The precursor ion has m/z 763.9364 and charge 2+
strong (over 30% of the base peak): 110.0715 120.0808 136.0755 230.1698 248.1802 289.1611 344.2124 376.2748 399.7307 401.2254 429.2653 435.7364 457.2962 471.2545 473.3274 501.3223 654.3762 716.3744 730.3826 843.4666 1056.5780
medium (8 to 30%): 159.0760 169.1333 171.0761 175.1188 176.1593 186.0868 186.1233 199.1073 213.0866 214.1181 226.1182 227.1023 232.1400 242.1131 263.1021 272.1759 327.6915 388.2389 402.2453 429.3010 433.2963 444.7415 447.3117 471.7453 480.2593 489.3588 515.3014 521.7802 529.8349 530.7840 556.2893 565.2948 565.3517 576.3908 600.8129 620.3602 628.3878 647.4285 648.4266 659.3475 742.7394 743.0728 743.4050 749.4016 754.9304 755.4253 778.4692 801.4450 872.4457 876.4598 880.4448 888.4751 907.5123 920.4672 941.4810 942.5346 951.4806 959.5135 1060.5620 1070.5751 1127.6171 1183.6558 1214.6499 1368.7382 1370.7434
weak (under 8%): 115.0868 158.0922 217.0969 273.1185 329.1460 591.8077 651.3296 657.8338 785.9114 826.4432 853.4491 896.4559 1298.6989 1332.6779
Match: [TMT6plex]-NLYEMASLK[TMT6plex]
Reliability: confident
Monoisotopic mass: 1525.8580 Da
Precursor mass error: +0.2 ppm
Matched intensity: 24%
Cleavages seen: 8 of 8
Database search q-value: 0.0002
Source protein: Acetyl-coenzyme A carboxylase carboxyl transferase subunits beta/alpha (DQK91_13290, A0A6P1ZHS4)
Residues: 202-210
Taxon: Oceanidesulfovibrio marinus
Measured neutral mass: 1525.858 Da
Fragment assignments: y1 = 376.2748 | y2 = 489.3588 | y3 = 576.3908 | y4 = 647.4285 | y5 = 778.4692 | y6 = 907.5123 | y7 = 1070.5751 | y8 = 1183.6558 | b1 = 344.2124 | b2 = 457.2962 | b3 = 620.3602 | b4 = 749.4016 | b5 = 880.4448 | b6 = 951.4806 | a2 = 429.3010 | precursor-H2O²⁺ = 754.9304 | precursor-NH3²⁺ = 755.4253 | immonium Y = 136.0755 | intact tag = 230.1698

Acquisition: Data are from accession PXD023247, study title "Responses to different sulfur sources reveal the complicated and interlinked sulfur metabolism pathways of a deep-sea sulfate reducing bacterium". Sample from Oceanidesulfovibrio marinus. Sample details: run type: fraction series; strain: CS1; material: cells. Proteins were subjected to digestion with trypsin. Peptides were fragmented with HCD and the spectra were recorded on Q Exactive Plus.